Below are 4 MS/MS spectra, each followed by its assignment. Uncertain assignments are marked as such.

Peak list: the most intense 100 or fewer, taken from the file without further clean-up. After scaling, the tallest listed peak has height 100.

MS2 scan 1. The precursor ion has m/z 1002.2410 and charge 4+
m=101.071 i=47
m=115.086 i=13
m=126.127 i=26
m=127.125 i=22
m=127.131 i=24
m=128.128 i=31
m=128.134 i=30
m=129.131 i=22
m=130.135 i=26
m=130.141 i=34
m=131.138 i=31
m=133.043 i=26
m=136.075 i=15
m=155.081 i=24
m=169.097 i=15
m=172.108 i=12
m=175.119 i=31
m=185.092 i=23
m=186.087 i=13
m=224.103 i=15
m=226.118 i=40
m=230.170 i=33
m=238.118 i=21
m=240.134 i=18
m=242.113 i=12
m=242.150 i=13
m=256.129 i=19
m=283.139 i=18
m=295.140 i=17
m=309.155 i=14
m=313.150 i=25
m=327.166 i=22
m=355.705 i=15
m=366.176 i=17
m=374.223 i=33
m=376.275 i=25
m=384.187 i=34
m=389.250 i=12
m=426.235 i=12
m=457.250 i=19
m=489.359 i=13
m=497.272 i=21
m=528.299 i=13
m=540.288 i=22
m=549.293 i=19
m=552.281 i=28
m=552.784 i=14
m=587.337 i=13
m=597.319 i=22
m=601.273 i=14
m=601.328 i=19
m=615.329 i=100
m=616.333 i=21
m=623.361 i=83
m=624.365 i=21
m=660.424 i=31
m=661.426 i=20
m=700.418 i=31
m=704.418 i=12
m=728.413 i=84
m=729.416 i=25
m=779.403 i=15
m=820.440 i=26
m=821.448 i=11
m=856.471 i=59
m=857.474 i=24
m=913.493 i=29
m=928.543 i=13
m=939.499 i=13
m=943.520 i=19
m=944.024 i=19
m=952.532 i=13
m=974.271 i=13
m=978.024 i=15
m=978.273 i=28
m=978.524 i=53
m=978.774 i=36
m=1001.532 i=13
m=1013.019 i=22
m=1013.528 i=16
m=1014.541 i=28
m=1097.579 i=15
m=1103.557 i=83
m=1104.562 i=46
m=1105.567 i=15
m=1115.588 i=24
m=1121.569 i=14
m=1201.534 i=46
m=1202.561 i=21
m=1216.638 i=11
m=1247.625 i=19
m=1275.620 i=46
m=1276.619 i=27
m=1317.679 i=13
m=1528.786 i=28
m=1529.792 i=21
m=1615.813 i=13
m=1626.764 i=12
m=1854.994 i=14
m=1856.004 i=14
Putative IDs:
1) (+229.16)-GSPGSIQGTTC(+57.02)PGTQLGPQPAASPSQLPADQS(+79.97)PHTLR [confident, 99%]
Elemental formula: C163[13C]4H271N49[15N]O60PS; Bond coverage: 14 of 36; Residues whose order the peaks leave open: G1-S2, P3-G4, P12-S23, P24-L27, P28-S32, P33-H34, T35-L36
Peak identities:
101.071 imm(Q)
126.127 reporter ion
127.125 reporter ion
127.131 reporter ion
128.128 reporter ion
128.134 reporter ion
129.131 reporter ion
130.135 reporter ion
130.141 reporter ion
131.138 reporter ion
133.043 imm(C(cam))
155.081 internal PG
169.097 internal PA
175.119 y1
185.092 internal SP
186.087 internal QG
224.103 internal SPG-H2O
226.118 internal PQ
230.170 whole tag
238.118 internal PGT-H2O
240.134 internal PAA
242.113 internal SPG
242.150 internal IQ
256.129 internal PGT
283.139 internal GPQ
295.140 internal PSQ-H2O
313.150 internal PSQ
327.166 internal PAAS
374.223 b2
384.187 internal PGTQ
389.250 y3
426.235 internal PSQL
497.272 internal PGTQL
528.299 b4
552.281 y10-H3PO4^2+
552.784 y10-H3PO4^2+ M+1
587.337 a5
597.319 b5-H2O
601.273 y10^2+
615.329 b5
616.333 b5 M+1
623.361 y5
624.365 y5 M+1
700.418 a6
728.413 b6
729.416 b6 M+1
820.440 y7-H3PO4
821.448 y7-H3PO4 M+1
856.471 b7
857.474 b7 M+1
913.493 b8
1014.541 b9
1097.579 b10-H2O
1103.557 y10-H3PO4
1104.562 y10-H3PO4 M+1
1105.567 y10-H3PO4 M+2
1115.588 b10
1201.534 y10
1216.638 y11-H3PO4
1247.625 a11
1275.620 b11
1276.619 b11 M+1
1528.786 y14-H3PO4
1529.792 y14-H3PO4 M+1
1615.813 y15-H3PO4
1626.764 y14

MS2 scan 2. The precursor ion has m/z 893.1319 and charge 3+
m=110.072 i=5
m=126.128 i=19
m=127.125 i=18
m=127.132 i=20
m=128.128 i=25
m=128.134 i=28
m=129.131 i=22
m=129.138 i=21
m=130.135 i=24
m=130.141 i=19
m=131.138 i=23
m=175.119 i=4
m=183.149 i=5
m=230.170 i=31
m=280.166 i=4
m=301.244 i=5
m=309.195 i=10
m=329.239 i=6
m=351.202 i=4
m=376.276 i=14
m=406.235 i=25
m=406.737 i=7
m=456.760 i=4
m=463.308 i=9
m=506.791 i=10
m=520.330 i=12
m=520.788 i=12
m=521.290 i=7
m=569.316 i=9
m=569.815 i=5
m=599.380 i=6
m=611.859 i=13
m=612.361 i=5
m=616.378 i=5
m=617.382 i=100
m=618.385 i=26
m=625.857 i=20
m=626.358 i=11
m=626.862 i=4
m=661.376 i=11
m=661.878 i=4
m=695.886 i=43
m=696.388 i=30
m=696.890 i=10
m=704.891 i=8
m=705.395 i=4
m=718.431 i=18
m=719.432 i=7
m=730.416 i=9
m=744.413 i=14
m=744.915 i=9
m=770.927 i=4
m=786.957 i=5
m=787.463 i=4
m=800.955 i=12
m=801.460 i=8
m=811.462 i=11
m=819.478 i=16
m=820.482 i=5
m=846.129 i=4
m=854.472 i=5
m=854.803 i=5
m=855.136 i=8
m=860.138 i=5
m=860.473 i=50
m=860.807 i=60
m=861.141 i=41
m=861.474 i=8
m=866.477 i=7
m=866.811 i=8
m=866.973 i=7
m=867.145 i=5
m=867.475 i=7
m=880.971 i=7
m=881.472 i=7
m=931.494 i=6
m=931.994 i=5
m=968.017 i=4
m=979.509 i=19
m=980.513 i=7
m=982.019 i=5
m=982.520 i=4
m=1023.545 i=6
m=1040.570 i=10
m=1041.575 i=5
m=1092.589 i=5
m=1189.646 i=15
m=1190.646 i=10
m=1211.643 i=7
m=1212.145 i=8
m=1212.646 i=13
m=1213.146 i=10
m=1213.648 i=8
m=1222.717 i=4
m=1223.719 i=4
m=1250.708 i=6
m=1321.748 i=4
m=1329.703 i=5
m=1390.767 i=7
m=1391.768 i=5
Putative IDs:
1) (+229.16)-VGGRPDTQPLAS(+79.97)PLC(+57.02)TTPGSK(+229.16) [confident, 99%]
Elemental formula: C106[13C]8H192N29[15N]2O38PS; Bond coverage: 17 of 20; Residues whose order the peaks leave open: G2-R4, P5-D6
Peak identities:
126.128 reporter ion
127.125 reporter ion
127.132 reporter ion
128.128 reporter ion
128.134 reporter ion
129.131 reporter ion
129.138 reporter ion
130.135 reporter ion
130.141 reporter ion
131.138 reporter ion
230.170 whole tag
301.244 a1
309.195 y4^2+
329.239 b1
351.202 y5-NH3^2+
376.276 y1
406.235 b6^2+
406.737 b6^2+ M+1
456.760 b7^2+
463.308 y2
520.330 y3
520.788 b8^2+
521.290 b8^2+ M+1
569.316 b9^2+
569.815 b9^2+ M+1
599.380 b4
617.382 y4
618.385 y4 M+1
625.857 b10^2+
626.358 b10^2+ M+1
626.862 b10^2+ M+2
661.376 b11^2+
661.878 b11^2+ M+1
695.886 b12-H3PO4^2+
696.388 b12-H3PO4^2+ M+1
696.890 b12-H3PO4^2+ M+2
718.431 y5
719.432 y5 M+1
744.413 b13-H3PO4^2+
744.915 b13-H3PO4^2+ M+1
800.955 b14-H3PO4^2+
801.460 b14-H3PO4^2+ M+1
811.462 b6
819.478 y6
820.482 y6 M+1
860.473 precursor-H3PO4^3+
860.807 precursor-H3PO4^3+ M+1
861.141 precursor-H3PO4^3+ M+2
861.474 precursor-H3PO4^3+ M+3
880.971 b15-H3PO4^2+
881.472 b15-H3PO4^2+ M+1
931.494 b16-H3PO4^2+
931.994 b16-H3PO4^2+ M+1
979.509 y7
980.513 y7 M+1
982.019 b17-H3PO4^2+
982.520 b17-H3PO4^2+ M+1
1023.545 b8-NH3
1040.570 b8
1041.575 b8 M+1
1092.589 y8
1189.646 y9
1190.646 y9 M+1
1222.717 a10
1223.719 a10 M+1
1250.708 b10
1321.748 b11
1329.703 y11-H3PO4
1390.767 b12-H3PO4
1391.768 b12-H3PO4 M+1

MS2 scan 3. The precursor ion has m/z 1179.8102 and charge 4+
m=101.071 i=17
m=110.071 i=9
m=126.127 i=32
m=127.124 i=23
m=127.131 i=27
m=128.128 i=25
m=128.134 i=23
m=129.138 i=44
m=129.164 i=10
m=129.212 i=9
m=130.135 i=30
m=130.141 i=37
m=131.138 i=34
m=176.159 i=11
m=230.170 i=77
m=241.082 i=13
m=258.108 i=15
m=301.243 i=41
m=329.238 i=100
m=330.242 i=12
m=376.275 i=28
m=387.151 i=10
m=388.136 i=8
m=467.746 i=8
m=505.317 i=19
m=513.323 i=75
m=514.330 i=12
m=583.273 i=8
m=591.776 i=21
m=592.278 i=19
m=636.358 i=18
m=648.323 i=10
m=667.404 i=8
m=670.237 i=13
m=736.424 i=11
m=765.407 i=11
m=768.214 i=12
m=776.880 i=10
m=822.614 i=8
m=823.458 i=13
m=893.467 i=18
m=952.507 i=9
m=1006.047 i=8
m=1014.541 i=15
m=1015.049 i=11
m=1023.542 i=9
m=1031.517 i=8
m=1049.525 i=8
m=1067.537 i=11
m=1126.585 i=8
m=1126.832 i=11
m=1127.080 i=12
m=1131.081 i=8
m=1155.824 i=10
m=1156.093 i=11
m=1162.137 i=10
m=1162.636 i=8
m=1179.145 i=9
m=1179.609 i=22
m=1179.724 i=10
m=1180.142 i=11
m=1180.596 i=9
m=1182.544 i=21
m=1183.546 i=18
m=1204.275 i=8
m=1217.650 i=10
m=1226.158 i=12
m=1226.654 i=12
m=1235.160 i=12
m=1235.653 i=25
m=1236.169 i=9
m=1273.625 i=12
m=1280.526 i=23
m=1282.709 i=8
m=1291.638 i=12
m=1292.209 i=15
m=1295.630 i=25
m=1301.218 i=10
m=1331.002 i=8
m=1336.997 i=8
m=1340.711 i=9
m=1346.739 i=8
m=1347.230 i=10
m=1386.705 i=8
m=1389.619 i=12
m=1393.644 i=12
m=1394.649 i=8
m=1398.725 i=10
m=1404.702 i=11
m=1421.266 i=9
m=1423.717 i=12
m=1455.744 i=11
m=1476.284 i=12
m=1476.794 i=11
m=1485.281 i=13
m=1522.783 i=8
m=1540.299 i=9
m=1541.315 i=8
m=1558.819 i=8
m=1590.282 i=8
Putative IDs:
1) (+229.16)-VPSPGS(+79.97)SEDDLQEEEQLEQAIK(+229.16)EHLGQGSS(+79.97)QEMEK(+229.16) [doubtful, 35%]
2) (+229.16)-VPSPGS(+79.97)SEDDLQEEEQLEQAIK(+229.16)EHLGQGS(+79.97)SQEMEK(+229.16) [doubtful, 25%]
3) (+229.16)-VPSPGSS(+79.97)EDDLQEEEQLEQAIK(+229.16)EHLGQGSS(+79.97)QEMEK(+229.16) [doubtful, 25%]
4) (+229.16)-VPSPGSS(+79.97)EDDLQEEEQLEQAIK(+229.16)EHLGQGS(+79.97)SQEMEK(+229.16) [doubtful, 15%]
Peak identities (best match):
101.071 imm(Q)
110.071 imm(H)
126.127 reporter ion
127.124 reporter ion
127.131 reporter ion
128.128 reporter ion
128.134 reporter ion
129.138 reporter ion
130.135 reporter ion
130.141 reporter ion
131.138 reporter ion
230.170 whole tag
258.108 internal QE
301.243 a1
329.238 b1
330.242 b1 M+1
376.275 y1
387.151 internal QEE
388.136 internal EEE
505.317 y2
513.323 b3
514.330 b3 M+1
636.358 y3
667.404 b5
736.424 b6-H3PO4
765.407 y4
823.458 b7-H3PO4
893.467 y5
952.507 b8-H3PO4
1014.541 y14-H3PO4^2+
1015.049 y14-H3PO4^2+ M+1
1049.525 y7-H3PO4
1182.544 b10-H3PO4
1183.546 b10-H3PO4 M+1
1235.160 y18-H3PO4^2+
1235.653 y18-H3PO4^2+ M+1
1280.526 b10
1295.630 b11-H3PO4
1404.702 y20^2+

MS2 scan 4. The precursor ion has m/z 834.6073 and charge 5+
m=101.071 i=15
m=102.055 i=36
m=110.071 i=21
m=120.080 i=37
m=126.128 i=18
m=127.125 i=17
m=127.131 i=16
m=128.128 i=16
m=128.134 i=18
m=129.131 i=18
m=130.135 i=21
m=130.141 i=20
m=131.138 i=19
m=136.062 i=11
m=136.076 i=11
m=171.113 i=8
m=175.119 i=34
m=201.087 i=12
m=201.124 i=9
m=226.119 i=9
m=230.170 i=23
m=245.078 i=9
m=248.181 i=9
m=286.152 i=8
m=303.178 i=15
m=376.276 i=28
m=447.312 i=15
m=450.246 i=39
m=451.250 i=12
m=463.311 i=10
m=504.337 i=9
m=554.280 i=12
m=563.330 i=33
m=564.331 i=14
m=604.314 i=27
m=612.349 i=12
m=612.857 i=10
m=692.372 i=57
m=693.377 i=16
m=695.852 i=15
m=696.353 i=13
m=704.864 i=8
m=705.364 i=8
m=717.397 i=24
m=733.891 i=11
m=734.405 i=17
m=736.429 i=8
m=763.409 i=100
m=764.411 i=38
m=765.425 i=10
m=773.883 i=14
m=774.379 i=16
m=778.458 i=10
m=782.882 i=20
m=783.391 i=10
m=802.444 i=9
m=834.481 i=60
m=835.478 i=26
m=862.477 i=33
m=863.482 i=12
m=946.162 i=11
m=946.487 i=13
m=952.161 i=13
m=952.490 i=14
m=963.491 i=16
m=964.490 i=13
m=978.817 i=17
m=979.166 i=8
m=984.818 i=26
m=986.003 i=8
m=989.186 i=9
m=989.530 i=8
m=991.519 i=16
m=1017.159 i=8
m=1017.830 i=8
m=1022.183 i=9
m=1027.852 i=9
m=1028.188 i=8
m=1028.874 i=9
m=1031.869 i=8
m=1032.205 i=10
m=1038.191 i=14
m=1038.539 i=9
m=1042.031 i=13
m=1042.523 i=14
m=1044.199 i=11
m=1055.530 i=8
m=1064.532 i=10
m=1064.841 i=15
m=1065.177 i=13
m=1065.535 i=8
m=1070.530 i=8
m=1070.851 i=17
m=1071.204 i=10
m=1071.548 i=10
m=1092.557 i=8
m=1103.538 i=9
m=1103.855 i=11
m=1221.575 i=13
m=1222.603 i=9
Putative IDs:
1) (+229.16)-ESSAIPARS(+79.97)LS(+79.97)SSPQAQPPRPAELSDEEVAELFQR [tentative, 45%]
2) (+229.16)-ESSAIPARS(+79.97)LSSS(+79.97)PQAQPPRPAELSDEEVAELFQR [doubtful, 30%]
3) (+229.16)-ESSAIPARS(+79.97)LSS(+79.97)SPQAQPPRPAELSDEEVAELFQR [doubtful, 15%]
Peak identities (best match):
101.071 imm(Q)
102.055 imm(E)
120.080 imm(F)
126.128 reporter ion
127.125 reporter ion
127.131 reporter ion
128.128 reporter ion
128.134 reporter ion
129.131 reporter ion
130.135 reporter ion
130.141 reporter ion
131.138 reporter ion
171.113 internal VA
175.119 y1
201.087 internal AE
201.124 internal LS
226.119 internal PQ
230.170 whole tag
245.078 internal DE
286.152 y2-NH3
303.178 y2
450.246 y3
451.250 y3 M+1
563.330 y4
564.331 y4 M+1
604.314 b4
612.349 b10-H3PO4^2+
692.372 y5
693.377 y5 M+1
695.852 b11-H3PO4^2+
696.353 b11-H3PO4^2+ M+1
717.397 b5
763.409 y6
764.411 y6 M+1
782.882 y13^2+
862.477 y7
863.482 y7 M+1
991.519 y8
1042.031 y18^2+
1103.538 y9-NH3

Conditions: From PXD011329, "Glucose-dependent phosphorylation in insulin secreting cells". Derived from Rattus norvegicus. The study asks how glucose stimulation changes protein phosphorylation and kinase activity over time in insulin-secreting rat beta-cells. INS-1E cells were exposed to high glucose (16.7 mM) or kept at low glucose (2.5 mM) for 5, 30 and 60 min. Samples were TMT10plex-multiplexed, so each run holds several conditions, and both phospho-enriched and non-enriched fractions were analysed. Digestion was done with trypsin. Instrument of acquisition: LTQ Orbitrap Elite.